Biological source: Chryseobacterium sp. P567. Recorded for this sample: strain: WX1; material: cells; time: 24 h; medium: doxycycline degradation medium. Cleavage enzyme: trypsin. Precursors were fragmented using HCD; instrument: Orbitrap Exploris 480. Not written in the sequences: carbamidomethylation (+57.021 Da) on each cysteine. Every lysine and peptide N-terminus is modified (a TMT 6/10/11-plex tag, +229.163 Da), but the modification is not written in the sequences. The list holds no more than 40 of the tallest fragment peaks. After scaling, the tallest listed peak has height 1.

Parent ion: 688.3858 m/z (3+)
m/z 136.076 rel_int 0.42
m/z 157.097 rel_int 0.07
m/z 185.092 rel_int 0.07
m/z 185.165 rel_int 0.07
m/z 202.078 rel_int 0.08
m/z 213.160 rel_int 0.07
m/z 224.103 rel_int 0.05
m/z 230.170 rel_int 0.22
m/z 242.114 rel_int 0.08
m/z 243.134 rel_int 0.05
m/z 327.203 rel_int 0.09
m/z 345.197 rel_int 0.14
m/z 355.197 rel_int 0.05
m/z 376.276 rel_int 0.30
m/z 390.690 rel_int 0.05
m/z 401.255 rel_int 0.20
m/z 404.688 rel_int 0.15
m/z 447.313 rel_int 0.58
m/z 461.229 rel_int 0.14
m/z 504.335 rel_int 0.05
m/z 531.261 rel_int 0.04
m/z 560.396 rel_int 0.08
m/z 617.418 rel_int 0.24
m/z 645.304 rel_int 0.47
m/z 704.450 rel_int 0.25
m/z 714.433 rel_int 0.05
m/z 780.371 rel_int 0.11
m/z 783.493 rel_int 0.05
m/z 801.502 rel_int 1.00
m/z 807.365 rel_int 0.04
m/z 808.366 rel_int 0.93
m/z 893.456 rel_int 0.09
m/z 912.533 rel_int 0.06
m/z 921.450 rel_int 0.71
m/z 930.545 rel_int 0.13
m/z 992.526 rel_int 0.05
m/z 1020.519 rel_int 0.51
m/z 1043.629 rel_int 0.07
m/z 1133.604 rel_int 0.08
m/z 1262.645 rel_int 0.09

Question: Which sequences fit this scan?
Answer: {"N[Deamidated]GENYLVIEPSGIAK": 0.99}

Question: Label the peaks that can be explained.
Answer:
m/z 136.076: imm Y
m/z 157.097: PS-CO internal
m/z 185.092: PS internal
m/z 185.165: LV-CO internal
m/z 213.160: LV internal
m/z 224.103: PSG-H2O internal
m/z 230.170: cleaved tag
m/z 242.114: PSG internal
m/z 243.134: IE internal
m/z 345.197: b1
m/z 355.197: PSGI internal
m/z 376.276: y1
m/z 401.255: y6 2+
m/z 447.313: y2
m/z 531.261: b3
m/z 560.396: y3
m/z 617.418: y4
m/z 645.304: b4
m/z 704.450: y5
m/z 780.371: a5
m/z 783.493: y6-H2O
m/z 801.502: y6
m/z 808.366: b5
m/z 893.456: a6
m/z 912.533: y7-H2O
m/z 921.450: b6
m/z 930.545: y7
m/z 992.526: a7
m/z 1020.519: b7
m/z 1043.629: y8
m/z 1133.604: b8
m/z 1262.645: b9

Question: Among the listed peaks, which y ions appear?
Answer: y1, y2, y3, y4, y5, y6, y7 and y8.